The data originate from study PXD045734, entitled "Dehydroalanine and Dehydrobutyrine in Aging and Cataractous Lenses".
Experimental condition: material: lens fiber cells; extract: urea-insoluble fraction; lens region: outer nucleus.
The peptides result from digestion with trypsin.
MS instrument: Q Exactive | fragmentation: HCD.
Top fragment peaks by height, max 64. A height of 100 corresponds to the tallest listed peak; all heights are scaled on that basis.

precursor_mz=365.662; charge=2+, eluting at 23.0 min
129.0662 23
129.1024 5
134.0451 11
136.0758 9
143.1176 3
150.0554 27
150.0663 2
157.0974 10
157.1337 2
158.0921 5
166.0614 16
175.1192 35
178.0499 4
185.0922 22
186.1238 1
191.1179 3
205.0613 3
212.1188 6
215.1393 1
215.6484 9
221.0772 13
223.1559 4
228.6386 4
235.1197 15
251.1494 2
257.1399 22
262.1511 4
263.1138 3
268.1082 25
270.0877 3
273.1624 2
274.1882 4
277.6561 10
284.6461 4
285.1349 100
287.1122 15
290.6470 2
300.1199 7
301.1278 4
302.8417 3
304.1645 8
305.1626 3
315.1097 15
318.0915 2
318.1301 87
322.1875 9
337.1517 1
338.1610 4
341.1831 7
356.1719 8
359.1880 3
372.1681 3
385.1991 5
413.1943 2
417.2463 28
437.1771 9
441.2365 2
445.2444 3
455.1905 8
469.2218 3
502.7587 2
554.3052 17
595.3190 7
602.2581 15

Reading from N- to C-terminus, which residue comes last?
Residue: asparagine (N).

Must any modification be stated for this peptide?
Yes. Modification entry: deamidation on N7.

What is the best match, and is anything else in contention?
GAFHPSN(+0.98), probability 99%

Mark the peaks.
318.1301 y3, 129.0662 b2, 602.2581 y5, 221.0772 y2, 134.0451 y1, 437.1771 y4-H2O, 356.1719 AFH internal, 455.1905 y4, 300.1199 y3-H2O, 385.1991 a4, 469.2218 FHPS internal, 413.1943 b4, 337.1517 y6 2+

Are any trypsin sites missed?
No missed sites.